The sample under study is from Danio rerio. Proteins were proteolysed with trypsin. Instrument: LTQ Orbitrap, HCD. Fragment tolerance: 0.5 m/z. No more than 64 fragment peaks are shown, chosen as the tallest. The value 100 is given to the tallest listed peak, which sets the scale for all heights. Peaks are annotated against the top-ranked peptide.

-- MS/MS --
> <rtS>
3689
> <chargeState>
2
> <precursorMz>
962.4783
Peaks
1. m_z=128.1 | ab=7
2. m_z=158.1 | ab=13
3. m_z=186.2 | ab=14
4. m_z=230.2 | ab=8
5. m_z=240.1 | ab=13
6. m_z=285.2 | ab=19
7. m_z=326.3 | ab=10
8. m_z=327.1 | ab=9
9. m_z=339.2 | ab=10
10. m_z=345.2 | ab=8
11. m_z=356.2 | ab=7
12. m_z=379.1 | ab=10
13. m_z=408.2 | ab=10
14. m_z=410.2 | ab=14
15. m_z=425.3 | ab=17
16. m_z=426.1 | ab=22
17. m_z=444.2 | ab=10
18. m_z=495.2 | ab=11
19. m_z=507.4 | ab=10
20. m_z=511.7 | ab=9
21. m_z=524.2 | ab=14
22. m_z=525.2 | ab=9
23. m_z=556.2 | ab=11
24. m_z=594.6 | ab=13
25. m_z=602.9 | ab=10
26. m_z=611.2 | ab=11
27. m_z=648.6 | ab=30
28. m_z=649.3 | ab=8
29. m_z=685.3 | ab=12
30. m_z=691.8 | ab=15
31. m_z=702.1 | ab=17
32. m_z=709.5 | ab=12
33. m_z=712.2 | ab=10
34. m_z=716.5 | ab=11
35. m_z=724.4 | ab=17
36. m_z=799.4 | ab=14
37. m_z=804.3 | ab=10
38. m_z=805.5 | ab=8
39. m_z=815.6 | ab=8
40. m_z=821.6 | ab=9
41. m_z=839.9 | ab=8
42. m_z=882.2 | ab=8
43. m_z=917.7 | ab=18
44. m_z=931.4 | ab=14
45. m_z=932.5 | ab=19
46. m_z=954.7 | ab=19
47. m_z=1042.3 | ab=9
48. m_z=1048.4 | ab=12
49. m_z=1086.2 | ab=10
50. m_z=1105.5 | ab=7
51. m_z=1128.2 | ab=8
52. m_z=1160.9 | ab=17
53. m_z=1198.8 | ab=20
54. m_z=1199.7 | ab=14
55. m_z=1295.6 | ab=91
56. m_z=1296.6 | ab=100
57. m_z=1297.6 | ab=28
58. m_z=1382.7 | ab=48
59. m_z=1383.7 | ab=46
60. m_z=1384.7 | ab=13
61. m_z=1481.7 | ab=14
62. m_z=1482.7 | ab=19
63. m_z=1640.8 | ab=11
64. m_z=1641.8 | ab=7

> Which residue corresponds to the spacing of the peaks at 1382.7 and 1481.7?
The two peaks differ by 99.0; this matches valine (V), residue mass 99.1.

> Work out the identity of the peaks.
mz,ion
379.1,y3
799.4,y7
1295.6,y12
648.6,y12++
1382.7,y13
691.8,y13++
1481.7,y14
186.2,b2
285.2,b3
230.2,y2-H2O
425.3,b5-H2O
524.2,b6-H2O
709.5,b8-NH3
158.1,a2
1383.7,y13 13C

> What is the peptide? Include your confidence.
{"NAVGTVSPPSQSSGYIMTK": 0.99}